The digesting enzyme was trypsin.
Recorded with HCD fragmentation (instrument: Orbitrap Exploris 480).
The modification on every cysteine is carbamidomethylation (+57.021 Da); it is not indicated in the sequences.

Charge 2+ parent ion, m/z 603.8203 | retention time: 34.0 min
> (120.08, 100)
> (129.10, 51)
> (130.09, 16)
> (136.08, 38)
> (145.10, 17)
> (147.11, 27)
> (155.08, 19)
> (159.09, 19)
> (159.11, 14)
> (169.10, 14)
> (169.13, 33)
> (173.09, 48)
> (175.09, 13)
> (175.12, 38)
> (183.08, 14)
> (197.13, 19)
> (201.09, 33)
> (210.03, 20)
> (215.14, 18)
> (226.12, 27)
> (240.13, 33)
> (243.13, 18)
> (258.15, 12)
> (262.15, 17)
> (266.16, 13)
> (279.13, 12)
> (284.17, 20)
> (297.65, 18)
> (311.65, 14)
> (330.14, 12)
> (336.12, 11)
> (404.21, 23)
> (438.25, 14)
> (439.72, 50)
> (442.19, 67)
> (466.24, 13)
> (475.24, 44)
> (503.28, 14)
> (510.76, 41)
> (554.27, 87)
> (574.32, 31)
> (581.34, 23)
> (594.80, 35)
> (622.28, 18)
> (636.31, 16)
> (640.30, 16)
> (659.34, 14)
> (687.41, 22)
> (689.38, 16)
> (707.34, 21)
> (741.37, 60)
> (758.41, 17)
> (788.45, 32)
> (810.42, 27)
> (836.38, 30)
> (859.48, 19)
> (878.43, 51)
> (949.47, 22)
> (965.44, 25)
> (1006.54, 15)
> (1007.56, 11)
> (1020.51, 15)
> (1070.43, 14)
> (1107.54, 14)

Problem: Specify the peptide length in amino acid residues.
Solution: 12 residues long.

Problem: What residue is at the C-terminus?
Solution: K (lysine).

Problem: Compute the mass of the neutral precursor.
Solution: Take the m/z, subtract 1.00728, multiply what remains by 2, and you get 1205.626 Da.

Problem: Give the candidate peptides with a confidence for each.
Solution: {"EAFATIAVAADK": 0.99}

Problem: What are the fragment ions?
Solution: {"y1 +K": 147.11, "y4 +AAD": 404.21, "y5 +V": 503.28, "y6 +A": 574.32, "y7 +I": 687.41, "y8 +T": 788.45, "y9 +A": 859.48, "y10 +F": 1006.54, "b2 +EA": 201.09, "y1-H2O": 129.10, "y1-NH3": 130.09, "b2-H2O": 183.08, "b3-H2O": 330.14, "a2": 173.09, "imm F": 120.08}

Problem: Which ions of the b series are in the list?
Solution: b2.